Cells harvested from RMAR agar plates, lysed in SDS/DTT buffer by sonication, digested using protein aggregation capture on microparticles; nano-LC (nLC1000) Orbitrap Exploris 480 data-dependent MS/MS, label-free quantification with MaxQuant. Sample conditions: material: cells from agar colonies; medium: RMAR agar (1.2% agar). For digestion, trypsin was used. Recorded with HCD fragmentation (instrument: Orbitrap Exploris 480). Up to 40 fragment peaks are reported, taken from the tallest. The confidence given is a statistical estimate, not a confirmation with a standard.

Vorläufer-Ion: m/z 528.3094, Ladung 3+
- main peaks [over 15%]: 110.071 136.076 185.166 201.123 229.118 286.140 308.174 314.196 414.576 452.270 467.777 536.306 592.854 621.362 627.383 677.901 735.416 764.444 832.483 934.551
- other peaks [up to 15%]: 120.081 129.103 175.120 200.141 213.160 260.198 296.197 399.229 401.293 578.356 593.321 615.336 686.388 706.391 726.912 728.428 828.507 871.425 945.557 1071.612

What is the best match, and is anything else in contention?
IDLGIHGLHPELIR
Confidence: 99%

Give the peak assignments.
175.120 is y1, 401.293 is y3, 627.383 is y5, 314.196 is y5^2, 764.444 is y6, 934.551 is y8, 467.777 is y8^2, 1071.612 is y9, 536.306 is y9^2, 592.854 is y10^2, 621.362 is y11^2, 414.576 is y11^3, 677.901 is y12^2, 452.270 is y12^3, 735.416 is y13^2, 229.118 is b2, 399.229 is b4, 706.391 is b7, 726.912 is y13-NH3^2, 201.123 is a2, 286.140 is internal DLG, 308.174 is internal GIH, 110.071 is H immonium